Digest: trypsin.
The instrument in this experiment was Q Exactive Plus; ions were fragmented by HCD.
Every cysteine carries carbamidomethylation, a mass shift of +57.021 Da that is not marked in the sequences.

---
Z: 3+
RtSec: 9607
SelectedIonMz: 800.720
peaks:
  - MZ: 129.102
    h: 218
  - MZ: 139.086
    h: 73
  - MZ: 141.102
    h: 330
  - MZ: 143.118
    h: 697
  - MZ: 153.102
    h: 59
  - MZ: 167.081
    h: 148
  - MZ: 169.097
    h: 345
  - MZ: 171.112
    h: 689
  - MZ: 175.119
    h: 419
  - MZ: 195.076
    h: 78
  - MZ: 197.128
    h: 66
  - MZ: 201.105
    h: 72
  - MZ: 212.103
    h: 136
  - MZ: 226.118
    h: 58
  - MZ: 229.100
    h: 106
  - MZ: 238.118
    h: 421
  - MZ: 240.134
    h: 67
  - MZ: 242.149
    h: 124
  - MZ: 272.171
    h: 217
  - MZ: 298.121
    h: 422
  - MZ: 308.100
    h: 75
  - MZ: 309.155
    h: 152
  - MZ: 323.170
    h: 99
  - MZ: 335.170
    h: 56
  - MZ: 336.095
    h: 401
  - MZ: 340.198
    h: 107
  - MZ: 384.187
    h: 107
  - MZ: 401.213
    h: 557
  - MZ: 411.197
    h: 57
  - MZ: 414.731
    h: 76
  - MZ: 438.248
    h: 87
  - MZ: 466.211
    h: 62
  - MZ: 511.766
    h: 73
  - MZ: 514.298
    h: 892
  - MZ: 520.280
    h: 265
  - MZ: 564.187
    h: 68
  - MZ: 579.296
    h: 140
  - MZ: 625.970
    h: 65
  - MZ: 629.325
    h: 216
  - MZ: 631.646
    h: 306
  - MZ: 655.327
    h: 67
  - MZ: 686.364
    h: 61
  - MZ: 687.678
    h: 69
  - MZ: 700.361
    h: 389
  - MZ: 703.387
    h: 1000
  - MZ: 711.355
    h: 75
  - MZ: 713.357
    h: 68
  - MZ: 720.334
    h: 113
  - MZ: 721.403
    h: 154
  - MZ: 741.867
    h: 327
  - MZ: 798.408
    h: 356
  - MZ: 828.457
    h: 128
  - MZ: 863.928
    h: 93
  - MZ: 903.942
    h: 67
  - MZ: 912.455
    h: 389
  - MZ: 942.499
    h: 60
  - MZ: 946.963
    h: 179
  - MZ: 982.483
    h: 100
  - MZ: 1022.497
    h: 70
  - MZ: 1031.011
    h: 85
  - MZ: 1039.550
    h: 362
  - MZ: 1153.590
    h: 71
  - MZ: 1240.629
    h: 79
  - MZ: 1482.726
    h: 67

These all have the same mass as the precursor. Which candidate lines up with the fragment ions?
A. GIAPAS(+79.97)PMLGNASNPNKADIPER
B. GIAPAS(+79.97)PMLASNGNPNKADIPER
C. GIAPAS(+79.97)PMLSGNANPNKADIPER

Candidate A: GIAPAS(+79.97)PMLGNASNPNKADIPER.

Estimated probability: 99%
Peak labels: internal AP-CO (141.102) | a2 (143.118) | b2-H2O (153.102) | internal AP (169.097) | b2 (171.112) | y1 (175.119) | internal PM-CO (201.105) | internal NP (212.103) | internal PM (229.100) | internal APA (240.134) | b3 (242.149) | internal PAS(+79.97) (336.095) | internal PNK (340.198) | y3-NH3 (384.187) | y3 (401.213) | y7++ (414.731) | y9-NH3++ (511.766) | y4 (514.298) | y9++ (520.280) | internal PAS(+79.97)PM (564.187) | y5 (629.325) | y6 (700.361) | y13++ (713.357) | y20+++ (720.334) | y14++ (741.867) | y15++ (798.408) | y7 (828.457) | y16++ (863.928) | y17-NH3++ (903.942) | y17++ (912.455) | y8 (942.499) | y18-H3PO4++ (946.963) | y19-H3PO4++ (982.483) | y20-H3PO4++ (1031.011) | y9 (1039.550) | y10 (1153.590) | y11 (1240.629) | y14 (1482.726)